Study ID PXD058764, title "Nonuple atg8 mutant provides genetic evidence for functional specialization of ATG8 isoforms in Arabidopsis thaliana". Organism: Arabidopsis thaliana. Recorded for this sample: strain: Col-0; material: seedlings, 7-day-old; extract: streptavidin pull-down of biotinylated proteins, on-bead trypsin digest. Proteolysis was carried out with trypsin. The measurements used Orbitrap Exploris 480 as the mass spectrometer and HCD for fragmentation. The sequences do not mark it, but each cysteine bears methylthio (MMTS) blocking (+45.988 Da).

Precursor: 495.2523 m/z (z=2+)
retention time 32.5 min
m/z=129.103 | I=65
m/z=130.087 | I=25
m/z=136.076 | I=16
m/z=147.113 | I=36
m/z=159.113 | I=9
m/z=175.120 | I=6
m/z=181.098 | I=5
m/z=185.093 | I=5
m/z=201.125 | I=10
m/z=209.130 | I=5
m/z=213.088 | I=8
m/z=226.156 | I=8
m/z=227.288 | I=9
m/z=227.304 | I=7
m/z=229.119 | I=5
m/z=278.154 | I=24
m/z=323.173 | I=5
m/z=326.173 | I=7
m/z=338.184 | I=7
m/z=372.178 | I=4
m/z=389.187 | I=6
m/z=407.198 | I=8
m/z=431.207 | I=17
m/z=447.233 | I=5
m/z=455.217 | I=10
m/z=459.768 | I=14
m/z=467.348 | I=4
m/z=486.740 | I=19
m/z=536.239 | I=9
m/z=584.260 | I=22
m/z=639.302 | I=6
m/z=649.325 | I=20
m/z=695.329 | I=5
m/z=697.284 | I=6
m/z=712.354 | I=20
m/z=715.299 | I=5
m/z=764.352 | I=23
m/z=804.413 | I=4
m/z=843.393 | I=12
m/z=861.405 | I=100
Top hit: KPDLEEMK [confident]
Modified residues: none
Theoretical neutral mass: 988.4899 Da
Mass error: +0.1 ppm
Intensity explained: 83%
Residues the ladder does not order: none
Marked peaks: 861.405: y7+ | 129.103: y1-H2O+ | 147.113: y1+ | 130.087: y1-NH3+ | 278.154: y2+ | 764.352: y6+ | 584.260: internal-PDLEE | 649.325: y5+ | 712.354: b6+ | 486.740: p-NH3++ | 431.207: y7++ | 843.393: b7+ | 201.125: internal-DL-CO | 455.217: internal-PDLE | 536.239: y4+ | 213.088: internal-PD | 226.156: b2+ | 407.198: y3+ | 326.173: internal-PDL | 389.187: y3-H2O+ | 185.093: internal-PD-CO | 229.119: internal-DL | 209.130: b2-NH3+ | 715.299: internal-PDLEEM | 695.329: b6-NH3+ | 323.173: b3-H2O+ | 372.178: internal-LEE